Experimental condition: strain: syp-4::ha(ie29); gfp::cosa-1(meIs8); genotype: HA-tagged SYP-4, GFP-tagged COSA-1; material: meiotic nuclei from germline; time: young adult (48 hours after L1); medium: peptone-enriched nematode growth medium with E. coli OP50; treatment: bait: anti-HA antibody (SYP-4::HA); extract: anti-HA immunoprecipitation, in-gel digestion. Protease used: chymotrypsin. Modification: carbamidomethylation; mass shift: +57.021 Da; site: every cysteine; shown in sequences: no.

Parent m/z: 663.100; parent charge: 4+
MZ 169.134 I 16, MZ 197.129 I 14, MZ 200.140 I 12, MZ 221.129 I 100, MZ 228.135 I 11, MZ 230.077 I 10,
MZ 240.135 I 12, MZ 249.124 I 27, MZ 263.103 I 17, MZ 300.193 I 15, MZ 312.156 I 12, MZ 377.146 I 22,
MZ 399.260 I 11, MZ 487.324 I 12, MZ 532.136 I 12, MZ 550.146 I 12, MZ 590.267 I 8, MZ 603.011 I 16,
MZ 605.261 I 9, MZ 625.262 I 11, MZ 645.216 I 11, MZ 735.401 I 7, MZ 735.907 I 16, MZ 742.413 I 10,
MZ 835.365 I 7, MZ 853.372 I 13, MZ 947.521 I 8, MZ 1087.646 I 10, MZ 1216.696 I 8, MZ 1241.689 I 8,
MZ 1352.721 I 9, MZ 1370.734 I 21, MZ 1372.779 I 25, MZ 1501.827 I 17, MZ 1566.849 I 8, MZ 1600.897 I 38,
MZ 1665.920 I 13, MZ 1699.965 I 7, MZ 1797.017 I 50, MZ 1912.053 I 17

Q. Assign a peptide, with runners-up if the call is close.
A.
* TFFDNIDPVVEGVEKQESKKQVL [99%]

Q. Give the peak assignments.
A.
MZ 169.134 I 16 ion int PV-28, MZ 197.129 I 14 ion int PV, MZ 200.140 I 12 ion int NI-28, MZ 221.129 I 100 ion a2, MZ 228.135 I 11 ion int NI, MZ 230.077 I 10 ion int DN,
MZ 240.135 I 12 ion ?, MZ 249.124 I 27 ion b2, MZ 263.103 I 17 ion int FD, MZ 300.193 I 15 ion ?, MZ 312.156 I 12 ion int DPV, MZ 377.146 I 22 ion int FDN,
MZ 399.260 I 11 ion ?, MZ 487.324 I 12 ion y4, MZ 532.136 I 12 ion ?, MZ 550.146 I 12 ion ?, MZ 590.267 I 8 ion ?, MZ 603.011 I 16 ion ?,
MZ 605.261 I 9 ion ?, MZ 625.262 I 11 ion b5, MZ 645.216 I 11 ion ?, MZ 735.401 I 7 ion ?, MZ 735.907 I 16 ion ?, MZ 742.413 I 10 ion y13-18(2+),
MZ 835.365 I 7 ion b7-18, MZ 853.372 I 13 ion b7, MZ 947.521 I 8 ion y17-18(2+), MZ 1087.646 I 10 ion y9, MZ 1216.696 I 8 ion y10, MZ 1241.689 I 8 ion ?,
MZ 1352.721 I 9 ion ?, MZ 1370.734 I 21 ion ?, MZ 1372.779 I 25 ion y12, MZ 1501.827 I 17 ion y13, MZ 1566.849 I 8 ion ?, MZ 1600.897 I 38 ion y14,
MZ 1665.920 I 13 ion ?, MZ 1699.965 I 7 ion y15, MZ 1797.017 I 50 ion y16, MZ 1912.053 I 17 ion y17